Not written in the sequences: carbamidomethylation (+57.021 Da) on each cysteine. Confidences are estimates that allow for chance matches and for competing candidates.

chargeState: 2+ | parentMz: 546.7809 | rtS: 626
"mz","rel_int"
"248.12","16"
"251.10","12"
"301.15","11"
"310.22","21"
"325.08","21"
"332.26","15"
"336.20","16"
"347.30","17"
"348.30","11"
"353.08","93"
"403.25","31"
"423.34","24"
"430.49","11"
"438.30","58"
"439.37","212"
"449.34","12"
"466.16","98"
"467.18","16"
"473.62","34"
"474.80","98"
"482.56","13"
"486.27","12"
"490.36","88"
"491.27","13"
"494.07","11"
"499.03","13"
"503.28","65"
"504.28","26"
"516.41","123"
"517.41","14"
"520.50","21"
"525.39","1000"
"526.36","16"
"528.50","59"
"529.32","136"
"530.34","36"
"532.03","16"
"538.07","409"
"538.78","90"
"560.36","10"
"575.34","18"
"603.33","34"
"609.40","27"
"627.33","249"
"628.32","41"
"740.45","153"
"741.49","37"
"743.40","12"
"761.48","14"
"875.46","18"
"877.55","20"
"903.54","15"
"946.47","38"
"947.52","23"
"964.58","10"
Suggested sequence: (+43.01)-TAHLHSANAK (0.80)
Assigned peaks:
- 538.07: p-H2O++
- 627.33: y6
- 439.37: y8++
- 740.45: y7
- 474.80: y9++
- 466.16: b4
- 353.08: b3
- 490.36: y5
- 438.30: a4
- 628.32: y6 isotope
- 946.47: b9
- 741.49: y7 isotope
- 603.33: b5
- 403.25: y4
- 609.40: y6-H2O
- 947.52: b9 isotope
- 325.08: a3
- 467.18: b4 isotope
- 491.27: y5 isotope

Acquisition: The sample originates from Bacillus subtilis subsp. subtilis str. 168. Experimental condition: strain: 168 trp+; material: cells; extract: Lys-C digest; method: LTQ Orbitrap Elite, CID. The fragments were produced by CID. MS2 resolution: low (0.5 m/z tolerance).